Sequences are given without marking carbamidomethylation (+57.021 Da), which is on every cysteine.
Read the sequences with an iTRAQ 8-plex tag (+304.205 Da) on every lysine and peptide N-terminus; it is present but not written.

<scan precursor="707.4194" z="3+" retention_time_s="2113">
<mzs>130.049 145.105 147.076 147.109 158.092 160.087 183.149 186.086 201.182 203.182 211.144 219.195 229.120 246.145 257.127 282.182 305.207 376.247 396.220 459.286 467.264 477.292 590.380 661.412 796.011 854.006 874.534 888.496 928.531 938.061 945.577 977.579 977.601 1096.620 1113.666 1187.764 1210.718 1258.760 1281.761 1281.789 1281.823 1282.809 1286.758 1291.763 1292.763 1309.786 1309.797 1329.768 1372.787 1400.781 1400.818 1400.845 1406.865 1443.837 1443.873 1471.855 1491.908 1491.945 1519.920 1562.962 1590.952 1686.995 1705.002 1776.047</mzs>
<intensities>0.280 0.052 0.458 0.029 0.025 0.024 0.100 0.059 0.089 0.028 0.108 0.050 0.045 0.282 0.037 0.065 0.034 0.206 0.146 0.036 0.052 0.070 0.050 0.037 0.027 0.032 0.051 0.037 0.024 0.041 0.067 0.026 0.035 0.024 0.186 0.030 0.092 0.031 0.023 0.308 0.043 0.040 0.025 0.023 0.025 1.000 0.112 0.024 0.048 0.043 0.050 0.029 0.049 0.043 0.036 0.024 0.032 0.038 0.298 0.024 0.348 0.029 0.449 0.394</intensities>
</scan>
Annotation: 147.076 is y1, 246.145 is y2, 376.247 is b1, 477.292 is b2, 590.380 is b3, 661.412 is b4, 945.577 is b6, 1113.666 is b8, 1210.718 is b9, 1309.786 is b10, 1519.920 is b12, 1590.952 is b13, 1705.002 is b14, 1776.047 is b15, 938.061 is b16^2, 130.049 is y1-NH3, 229.120 is y2-NH3, 459.286 is b2-H2O, 1291.763 is b10-H2O, 1292.763 is b10-NH3, 1686.995 is b14-H2O, 1281.789 is a10, 1562.962 is a13, 158.092 is internal AN-CO, 183.149 is internal PL-CO, 186.086 is internal AN, 211.144 is internal PL, 282.182 is internal PLA, 396.220 is internal PLAN
Best candidate: ATLAQRPAPVPLANAVVQ (99%)
Modifications: only the fixed ones; Formula: C88[13C]7H162N27[15N]O26; Mass error: -2.7 ppm; Matched intensity: 79%; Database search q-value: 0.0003; Order not fixed by the main ion series: Q5-R6, P7-A8, P11-L12

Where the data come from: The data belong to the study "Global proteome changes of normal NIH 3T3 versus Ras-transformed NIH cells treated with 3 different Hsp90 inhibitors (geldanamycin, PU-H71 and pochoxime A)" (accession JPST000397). Source species: Mus musculus. Conditions of this sample: material: cultured fibroblast cells; time: 24 h treatment; medium: DMEM with 10% fetal bovine serum; mixed in run: normal NIH-3T3 and Ras-transformed NIH-3T3 cells treated with vehicle (DMSO), geldanamycin, PU-H71 or pochoxime A. Proteolysis was carried out with trypsin. These spectra were measured on TripleTOF 5600.